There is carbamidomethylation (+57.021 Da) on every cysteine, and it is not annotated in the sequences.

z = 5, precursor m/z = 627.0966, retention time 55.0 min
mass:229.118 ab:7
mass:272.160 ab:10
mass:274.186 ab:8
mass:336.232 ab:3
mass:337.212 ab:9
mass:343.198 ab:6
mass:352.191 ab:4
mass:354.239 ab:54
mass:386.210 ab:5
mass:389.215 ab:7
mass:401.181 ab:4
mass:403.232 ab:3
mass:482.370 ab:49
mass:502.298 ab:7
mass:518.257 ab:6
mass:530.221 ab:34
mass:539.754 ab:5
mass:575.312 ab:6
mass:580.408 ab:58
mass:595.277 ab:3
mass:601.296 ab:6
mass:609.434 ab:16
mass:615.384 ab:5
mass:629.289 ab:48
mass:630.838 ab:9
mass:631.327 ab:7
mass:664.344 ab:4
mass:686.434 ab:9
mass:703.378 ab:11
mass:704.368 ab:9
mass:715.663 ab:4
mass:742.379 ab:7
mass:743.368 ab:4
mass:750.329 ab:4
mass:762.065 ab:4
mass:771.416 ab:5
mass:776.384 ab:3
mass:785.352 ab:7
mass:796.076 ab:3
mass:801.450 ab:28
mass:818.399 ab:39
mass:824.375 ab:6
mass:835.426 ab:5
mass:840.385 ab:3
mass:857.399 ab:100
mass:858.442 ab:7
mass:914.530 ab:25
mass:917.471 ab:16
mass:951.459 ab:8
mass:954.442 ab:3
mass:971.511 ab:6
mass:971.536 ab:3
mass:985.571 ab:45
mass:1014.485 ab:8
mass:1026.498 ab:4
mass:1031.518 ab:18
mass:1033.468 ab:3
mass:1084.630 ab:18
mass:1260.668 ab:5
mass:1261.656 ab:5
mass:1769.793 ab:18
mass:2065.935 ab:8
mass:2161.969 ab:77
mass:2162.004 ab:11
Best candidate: REDEVLDIPTGHSLACCFNVDGKDEVR
Estimated probability: 0.99
Modified residues: only the fixed ones
Chemical formula: C130H207N39O47S2
Precursor error: +0.6 ppm
Cleavages seen: 15 of 26
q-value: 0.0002
Protein's organism: Candida albicans
Precursor neutral mass: 3130.447 Da
Stretches of unproven order: R1-D3, P9-H12, S13-L14, A15-F18, G22-K23, V26-R27
Explained peaks:
  229.118 internal EV
  272.160 internal SLA
  274.186 y2
  352.191 y6(2+)
  386.210 y3-NH3
  401.181 b3
  403.232 y3
  518.257 y4
  530.221 b4
  601.296 a5
  629.289 b5
  703.378 y6
  742.379 b6
  785.352 y13(2+)
  818.399 y7
  840.385 b7-NH3
  857.399 b7
  917.471 y8
  1014.485 y9-NH3
  1031.518 y9
  1769.793 y15
  2161.969 y19

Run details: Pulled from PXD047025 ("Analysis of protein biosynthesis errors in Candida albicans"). Source organism: Candida albicans. The study develops mass spectrometry and bioinformatics pipelines to detect low-level amino acid misincorporation across the Candida albicans proteome. It compares a wild-type strain with an engineered strain that misincorporates leucine at high levels at CUG codons. Each lysate was split into 8 gel fractions, and the fractions were reinjected using exclusion lists. Recorded for this sample: strain: T0; genotype: wild type; material: cells; medium: YPD; time: exponential phase (OD 1.0-1.5). The sample was digested using trypsin. These spectra were measured on Q Exactive.